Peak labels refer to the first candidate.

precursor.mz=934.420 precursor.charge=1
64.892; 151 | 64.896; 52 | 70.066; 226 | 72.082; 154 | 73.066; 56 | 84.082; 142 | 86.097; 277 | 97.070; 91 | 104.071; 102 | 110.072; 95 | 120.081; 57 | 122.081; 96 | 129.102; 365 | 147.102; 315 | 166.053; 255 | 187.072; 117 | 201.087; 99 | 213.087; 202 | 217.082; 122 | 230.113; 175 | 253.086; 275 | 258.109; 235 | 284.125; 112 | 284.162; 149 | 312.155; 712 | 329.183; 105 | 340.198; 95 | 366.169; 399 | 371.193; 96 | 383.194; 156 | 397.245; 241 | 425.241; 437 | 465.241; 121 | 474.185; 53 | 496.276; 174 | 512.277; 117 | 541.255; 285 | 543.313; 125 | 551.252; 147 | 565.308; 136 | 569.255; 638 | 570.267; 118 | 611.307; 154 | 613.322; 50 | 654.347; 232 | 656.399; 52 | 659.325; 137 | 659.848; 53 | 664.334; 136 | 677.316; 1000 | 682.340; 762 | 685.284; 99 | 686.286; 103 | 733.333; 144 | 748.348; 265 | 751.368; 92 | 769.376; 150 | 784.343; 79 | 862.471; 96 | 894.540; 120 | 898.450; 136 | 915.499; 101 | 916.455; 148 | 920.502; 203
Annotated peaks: y1 +M(+15.99) at 166.053 | y2 +S at 253.086 | y3 +L at 366.169 | y4 +V at 465.241 | y6 +PD at 677.316 | y7 +A at 748.348 | b2 +GE at 187.072 | b3 +A at 258.109 | b6 +PDV at 569.255 | b7 +L at 682.340 | b8 +S at 769.376 | y6-CH4SO at 613.322 | b6-H2O at 551.252 | b7-H2O at 664.334 | b8-H2O at 751.368 | a3 at 230.113 | a7 at 654.347 | int. EA at 201.087 | int. PD at 213.087 | int. APD at 284.125 | int. PDV at 312.155 | int. APDV at 383.194 | int. PDVL at 425.241 | imm(P) at 70.066 | imm(V) at 72.082 | imm(L/I) at 86.097
Candidates:
#1 GEAPDVLSM(+15.99) (firm, 99%)
Modified residues: oxidation on M9 | Intensity explained: 60% | From protein: Codanin-1 (CDAN1, Q8IWY9) | Position in protein: 525-533 | Observed mass: 933.413 Da | Order not shown by the fragments: G1-E2, P4-D5

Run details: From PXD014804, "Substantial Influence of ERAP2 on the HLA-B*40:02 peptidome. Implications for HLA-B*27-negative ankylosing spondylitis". Species: Homo sapiens. The sample: strain: HMy2.C1R transfected with HLA-B*40:02; material: B lymphoblastoid cells; extract: HLA class I-bound peptides (W6/32 immunoaffinity, acid elution). The peptides under study were measured in the absence of a protease digestion step. Acquisition details: instrument Q Exactive, fragmentation HCD.